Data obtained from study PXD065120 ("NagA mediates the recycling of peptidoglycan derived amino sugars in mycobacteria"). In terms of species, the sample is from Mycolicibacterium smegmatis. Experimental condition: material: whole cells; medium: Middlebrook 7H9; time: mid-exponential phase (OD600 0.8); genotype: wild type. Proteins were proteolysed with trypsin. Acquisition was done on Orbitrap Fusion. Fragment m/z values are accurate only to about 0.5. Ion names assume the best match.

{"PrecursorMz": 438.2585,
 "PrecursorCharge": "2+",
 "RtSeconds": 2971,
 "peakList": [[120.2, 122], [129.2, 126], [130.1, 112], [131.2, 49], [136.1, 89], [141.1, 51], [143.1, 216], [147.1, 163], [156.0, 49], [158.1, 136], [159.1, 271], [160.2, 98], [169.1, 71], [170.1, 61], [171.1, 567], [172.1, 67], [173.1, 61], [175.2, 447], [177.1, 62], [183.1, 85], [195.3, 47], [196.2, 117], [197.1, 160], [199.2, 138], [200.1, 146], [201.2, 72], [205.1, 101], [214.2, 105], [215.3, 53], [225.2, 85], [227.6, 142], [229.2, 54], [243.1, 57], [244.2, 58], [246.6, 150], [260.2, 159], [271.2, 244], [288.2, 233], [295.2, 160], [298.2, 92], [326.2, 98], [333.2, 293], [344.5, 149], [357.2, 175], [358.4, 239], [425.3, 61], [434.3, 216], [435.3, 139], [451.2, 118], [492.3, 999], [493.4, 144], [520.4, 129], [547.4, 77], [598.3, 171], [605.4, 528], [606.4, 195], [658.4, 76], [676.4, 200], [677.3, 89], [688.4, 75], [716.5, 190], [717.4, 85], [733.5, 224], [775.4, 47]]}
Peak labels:
120.2	imm. F
143.1	b2
175.2	y1
243.1	a3
246.6	y4^2
271.2	b3
288.2	y2
435.3	y3
492.3	y4
493.4	y4+i
605.4	y5
606.4	y5+i
733.5	y6
Best candidate: AAQLGFLR
ID confidence: very strong, 99%
Calculated monoisotopic mass: 874.5025 Da
Explained intensity: 37%
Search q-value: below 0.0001
Source protein: 3-oxoacyl-[acyl-carrier-protein] reductase (MSMEG_0269, A0QP46)
Organism: Mycolicibacterium smegmatis
Stretches of unproven order: none